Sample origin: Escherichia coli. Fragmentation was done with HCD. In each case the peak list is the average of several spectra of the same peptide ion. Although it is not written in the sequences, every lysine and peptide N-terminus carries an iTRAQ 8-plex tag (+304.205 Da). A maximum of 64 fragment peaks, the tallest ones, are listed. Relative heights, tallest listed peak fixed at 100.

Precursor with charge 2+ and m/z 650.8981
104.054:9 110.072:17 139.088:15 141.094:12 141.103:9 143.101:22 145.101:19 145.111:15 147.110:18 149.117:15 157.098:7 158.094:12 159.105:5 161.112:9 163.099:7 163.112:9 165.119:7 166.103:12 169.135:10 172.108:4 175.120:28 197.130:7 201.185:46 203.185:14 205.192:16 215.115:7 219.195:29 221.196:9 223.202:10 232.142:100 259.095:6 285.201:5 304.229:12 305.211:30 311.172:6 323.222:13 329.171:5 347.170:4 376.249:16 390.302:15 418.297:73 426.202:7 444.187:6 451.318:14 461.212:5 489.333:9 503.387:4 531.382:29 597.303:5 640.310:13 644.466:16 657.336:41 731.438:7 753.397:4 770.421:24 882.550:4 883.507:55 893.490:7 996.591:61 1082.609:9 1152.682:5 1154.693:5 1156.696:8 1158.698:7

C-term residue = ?
Arginine, symbol R.

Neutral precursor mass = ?
1299.782 Da, calculated as (m/z − 1.00728) × 2.

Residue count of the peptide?
Peptide length = 9 residues.

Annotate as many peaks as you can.
175.12 -> y1 +R | 232.14 -> y2 +G | 347.17 -> y3 +D | 461.21 -> y4 +N | 657.34 -> y6 +PV | 329.17 -> y6(2+) | 770.42 -> y7 +L | 883.51 -> y8 +I | 418.30 -> b1 +I | 531.38 -> b2 +I | 644.47 -> b3 +L | 158.09 -> y1-NH3 | 215.12 -> y2-NH3 | 444.19 -> y4-NH3 | 640.31 -> y6-NH3 | 753.40 -> y7-NH3 | 390.30 -> a1 | 503.39 -> a2 | 169.14 -> internal PV-CO | 197.13 -> internal PV | 311.17 -> internal PVN | 426.20 -> internal PVND | 305.21 -> cleaved tag

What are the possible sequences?
IILPVNDGR
Confidence in the match: high

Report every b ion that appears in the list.
b1, b2 and b3.